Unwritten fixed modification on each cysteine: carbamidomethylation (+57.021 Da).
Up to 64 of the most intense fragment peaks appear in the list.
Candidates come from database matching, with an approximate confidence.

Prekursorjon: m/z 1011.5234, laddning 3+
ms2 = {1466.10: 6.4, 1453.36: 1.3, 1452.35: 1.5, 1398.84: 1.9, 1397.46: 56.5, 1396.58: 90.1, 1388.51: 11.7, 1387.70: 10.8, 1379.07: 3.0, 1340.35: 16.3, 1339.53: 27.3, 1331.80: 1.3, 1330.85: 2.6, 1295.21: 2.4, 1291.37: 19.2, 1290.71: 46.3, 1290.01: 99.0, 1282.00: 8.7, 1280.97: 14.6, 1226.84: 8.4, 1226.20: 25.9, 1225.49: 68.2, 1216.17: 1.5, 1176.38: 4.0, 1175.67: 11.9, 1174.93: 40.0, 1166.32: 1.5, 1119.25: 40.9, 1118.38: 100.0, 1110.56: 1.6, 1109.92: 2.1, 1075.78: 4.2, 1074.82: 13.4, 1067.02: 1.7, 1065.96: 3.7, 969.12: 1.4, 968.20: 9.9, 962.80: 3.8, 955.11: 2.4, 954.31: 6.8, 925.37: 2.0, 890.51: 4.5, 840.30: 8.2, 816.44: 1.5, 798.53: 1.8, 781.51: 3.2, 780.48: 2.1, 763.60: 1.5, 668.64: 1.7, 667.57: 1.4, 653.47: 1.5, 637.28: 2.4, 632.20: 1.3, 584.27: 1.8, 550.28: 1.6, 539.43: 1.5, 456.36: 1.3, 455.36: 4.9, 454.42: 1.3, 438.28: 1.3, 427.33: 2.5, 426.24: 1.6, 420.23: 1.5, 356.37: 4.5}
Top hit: IQNVETISQLEVYLENLTERENIER
Confidence: probable
Close rivals: none close
Molecular formula: C130H214N36O47 | Precursor mass error: +0.7 ppm | Backbone bonds with an ion: 10 of 24 | Protein match: Trigger factor (tig, Q601G9) | Protein positions: 260-284 | Measured neutral mass: 3031.548 Da | Order not fixed by the main ion series: I1-Q2, Q9-L10, E11-V12, Y13-E15, N16-R25
Identified fragments:
- 356.37: b3
- 427.33: a4
- 455.36: b4
- 456.36: b4 M+1
- 637.28: y10^2
- 780.48: b7-H2O
- 781.51: b7-NH3
- 840.30: y13^2
- 954.31: y15^2
- 968.20: y24-H2O^3 or y24-NH3^3
- 1074.82: y17^2
- 1118.38: y18^2
- 1174.93: y19^2
- 1225.49: y20^2
- 1280.97: y21-H2O^2 or y21-NH3^2
- 1290.01: y21^2
- 1339.53: y22^2
- 1387.70: y23-NH3^2 or y23-H2O^2
- 1396.58: y23^2

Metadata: The study covers Mesomycoplasma hyopneumoniae 232 and Mycoplasma feriruminatoris. Conditions of this sample: strain: 232; material: cells; medium: Hayflick medium without glucose with 0.5% sodium pyruvate; time: 48 h growth. The digest was prepared with trypsin. Instrument and fragmentation method: LTQ Orbitrap Velos, CID. Fragment masses are of low resolution, good to about 0.5 m/z.